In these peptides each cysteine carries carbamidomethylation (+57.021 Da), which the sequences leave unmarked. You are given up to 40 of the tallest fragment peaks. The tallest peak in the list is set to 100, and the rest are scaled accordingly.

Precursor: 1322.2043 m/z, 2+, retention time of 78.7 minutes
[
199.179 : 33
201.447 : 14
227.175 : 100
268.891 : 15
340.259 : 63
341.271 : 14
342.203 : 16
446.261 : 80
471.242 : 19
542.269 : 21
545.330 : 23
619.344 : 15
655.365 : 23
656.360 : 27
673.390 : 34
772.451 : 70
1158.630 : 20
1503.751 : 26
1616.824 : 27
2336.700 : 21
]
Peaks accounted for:
ion	m/z
y4	446.261
y5	545.330
y6	673.390
y7	772.451
y11	1158.630
y14	1503.751
y15	1616.824
b2	227.175
b3	340.259
y6-H2O	655.365
y6-NH3	656.360
a2	199.179
internal LLD	342.203
internal LLDE	471.242
Best match: ILLLDEATSALDTESEAVVQVALDK, probability 0.90
Molecular formula: C115H195N27O43
Precursor mass error: +1.5 ppm
Cleavages seen: 9 of 24
Taxon: Homo sapiens

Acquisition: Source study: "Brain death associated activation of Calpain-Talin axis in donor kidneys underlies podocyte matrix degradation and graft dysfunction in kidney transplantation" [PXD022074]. The sample was obtained from Homo sapiens. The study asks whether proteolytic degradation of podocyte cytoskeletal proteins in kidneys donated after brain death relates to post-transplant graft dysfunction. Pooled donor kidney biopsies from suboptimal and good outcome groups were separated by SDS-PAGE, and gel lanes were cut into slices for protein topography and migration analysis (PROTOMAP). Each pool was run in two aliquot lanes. Sample details: run type: fraction series; material: kidney cortex biopsy, pooled; fraction: gel slice 05. The proteins underwent trypsin digestion. Spectra from Q Exactive HF.